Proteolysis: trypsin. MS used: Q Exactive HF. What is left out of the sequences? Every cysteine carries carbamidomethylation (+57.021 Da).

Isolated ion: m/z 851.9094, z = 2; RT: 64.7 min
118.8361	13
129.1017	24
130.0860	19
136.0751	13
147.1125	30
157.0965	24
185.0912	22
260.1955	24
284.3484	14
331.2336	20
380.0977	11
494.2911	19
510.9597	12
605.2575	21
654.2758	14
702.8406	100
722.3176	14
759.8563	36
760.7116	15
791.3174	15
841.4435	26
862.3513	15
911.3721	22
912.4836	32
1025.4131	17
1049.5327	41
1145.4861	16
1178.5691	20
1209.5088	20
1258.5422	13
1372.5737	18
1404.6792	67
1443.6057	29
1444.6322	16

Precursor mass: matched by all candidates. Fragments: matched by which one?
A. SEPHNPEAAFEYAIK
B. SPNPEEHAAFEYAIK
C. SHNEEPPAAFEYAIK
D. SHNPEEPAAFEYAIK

Option B.

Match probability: 99%
Ions assigned:
147.1125  y1
260.1955  y2
331.2336  y3
494.2911  y4
841.4435  y7
912.4836  y8
1049.5327  y9
1178.5691  y10
1404.6792  y12
702.8406  y12^2+
759.8563  y13^2+
185.0912  b2
654.2758  b6
791.3174  b7
1209.5088  b11
605.2575  b11^2+
1372.5737  b12
1443.6057  b13
722.3176  b13^2+
129.1017  y1-H2O
130.0860  y1-NH3
157.0965  a2
136.0751  Y immonium